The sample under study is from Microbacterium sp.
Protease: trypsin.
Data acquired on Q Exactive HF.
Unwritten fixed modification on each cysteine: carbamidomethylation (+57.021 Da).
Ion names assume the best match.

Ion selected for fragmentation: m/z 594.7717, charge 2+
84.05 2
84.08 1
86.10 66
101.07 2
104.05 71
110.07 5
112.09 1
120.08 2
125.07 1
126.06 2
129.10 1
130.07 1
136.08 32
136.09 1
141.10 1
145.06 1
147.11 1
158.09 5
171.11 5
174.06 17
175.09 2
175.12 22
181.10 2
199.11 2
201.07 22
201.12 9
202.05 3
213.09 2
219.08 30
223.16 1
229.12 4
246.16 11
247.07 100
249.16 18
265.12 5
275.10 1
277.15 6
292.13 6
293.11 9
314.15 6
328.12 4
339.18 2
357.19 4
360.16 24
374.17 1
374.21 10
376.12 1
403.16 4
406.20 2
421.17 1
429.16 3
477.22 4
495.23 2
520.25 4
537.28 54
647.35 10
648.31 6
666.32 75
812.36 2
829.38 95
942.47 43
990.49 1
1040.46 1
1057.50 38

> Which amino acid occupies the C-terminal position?
Arginine, i.e. R.

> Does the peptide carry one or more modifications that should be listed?
No, none.

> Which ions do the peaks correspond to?
ion	m/z
b2	247.07
y6	829.38
y5	666.32
imm(M)	104.05
imm(L/I)	86.10
y4	537.28
y7	942.47
y8	1057.50
imm(Y)	136.08
a2	219.08
b3	360.16
y1	175.12
int. LY-28	249.16
y2	246.16
y3	374.21
int. DL-28	201.12
int. YE	293.11
y5-18	648.31
int. YQ	292.13
int. LY	277.15
y1-17	158.09
int. YE-28	265.12
int. DL	229.12
y3-17	357.19
int. EYQ-18	403.16
y4-17	520.25
y6-17	812.36
imm(Q)	101.07
imm(E-18)	84.05
int. LYE	406.20
int. YE-18	275.10
imm(R-17)	112.09
int. EYQ	421.17
y8-17	1040.46

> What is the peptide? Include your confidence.
MDLYEYQAR
Chance of being right: 99%
Lower-ranked matches: nothing close